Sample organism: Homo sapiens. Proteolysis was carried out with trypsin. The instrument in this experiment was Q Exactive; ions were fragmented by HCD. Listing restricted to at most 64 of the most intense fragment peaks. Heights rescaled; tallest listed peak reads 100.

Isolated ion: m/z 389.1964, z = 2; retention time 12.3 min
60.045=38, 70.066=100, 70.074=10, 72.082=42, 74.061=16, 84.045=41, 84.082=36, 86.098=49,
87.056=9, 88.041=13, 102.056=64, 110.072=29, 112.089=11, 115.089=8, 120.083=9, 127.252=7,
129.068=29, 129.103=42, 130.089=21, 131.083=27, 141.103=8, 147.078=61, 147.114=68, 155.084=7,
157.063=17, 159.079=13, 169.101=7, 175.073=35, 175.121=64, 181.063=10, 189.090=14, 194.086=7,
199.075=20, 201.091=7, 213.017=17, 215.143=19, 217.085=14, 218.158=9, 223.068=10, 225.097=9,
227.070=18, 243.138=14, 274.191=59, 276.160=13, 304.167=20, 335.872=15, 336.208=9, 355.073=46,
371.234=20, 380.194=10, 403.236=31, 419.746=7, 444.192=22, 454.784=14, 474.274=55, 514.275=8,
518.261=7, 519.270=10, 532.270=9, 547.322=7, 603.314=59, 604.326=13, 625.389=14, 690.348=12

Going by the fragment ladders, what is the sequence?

The neutral mass is 776.378 Da for the 2+ precursor at m/z 389.1964.

The y series is read from the C-terminus and starts from water plus a proton (19.018):
y1 175.121: +156.103 = R
y2 274.191: +99.070 = V
y3 403.236: +129.045 = E
y4 474.274: +71.038 = A
y5 603.314: +129.040 = E
y6 690.348: +87.034 = S
What remains between the final y ion and the whole peptide (MH+)? 87.04 = S

The peptide that matches is SSEAEVR, with a calculated mass of 776.366 Da.

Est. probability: 0.99
Identified fragments: 175.121: y1, 102.056: Imm-E, 147.078: a2, 274.191: y2, 603.314: y5, 474.274: y4, 72.082: Imm-V, 84.045: Imm-E-18, 60.045: a1, 175.073: b2, 403.236: y3, 157.063: b2-18, 690.348: y6, 112.089: Imm-R-17, 380.194: prec-18^2+